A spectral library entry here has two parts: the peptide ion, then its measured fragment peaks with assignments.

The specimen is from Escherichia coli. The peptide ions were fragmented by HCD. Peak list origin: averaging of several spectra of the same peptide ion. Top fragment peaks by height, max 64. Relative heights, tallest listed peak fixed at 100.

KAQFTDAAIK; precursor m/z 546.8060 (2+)
[120.081, 12] [imm. F]; [129.102, 100] [y1-H2O]; [130.087, 34] [y1-NH3]; [133.043, 5]; [136.076, 17]; [140.071, 7]; [145.097, 5]; [147.113, 43] [y1];
[155.081, 5]; [155.118, 6]; [157.134, 6]; [158.092, 8]; [173.092, 5]; [173.129, 6]; [175.119, 26]; [183.113, 8] [b2-NH3];
[185.128, 5]; [195.113, 6]; [200.103, 5]; [200.140, 9] [b2]; [203.103, 13]; [204.134, 9]; [207.113, 11]; [210.025, 7];
[212.103, 8]; [212.139, 6]; [231.114, 4]; [235.108, 7]; [255.145, 47]; [260.197, 12] [y2]; [272.172, 8]; [276.134, 5];
[283.141, 5]; [301.115, 12]; [306.145, 5]; [310.187, 5] [b3-H2O]; [311.171, 5] [b3-NH3]; [317.219, 5]; [331.234, 6] [y3]; [359.157, 7] [internal TDAA];
[360.236, 7]; [402.272, 14] [y4]; [429.246, 21]; [433.185, 6]; [475.267, 5] [b4]; [506.224, 5]; [589.271, 7]; [605.341, 9];
[617.266, 5]; [618.347, 8] [y6]; [652.314, 6]; [689.358, 6]; [691.342, 8] [b6]; [736.344, 6]; [762.380, 9] [b7]; [765.413, 11] [y7];
[820.402, 8]; [833.418, 20] [b8]; [847.377, 8]; [864.408, 5]; [876.450, 6] [y8-NH3]; [893.471, 7] [y8]; [963.479, 6]; [964.508, 16] [y9]
Confidence: 0.99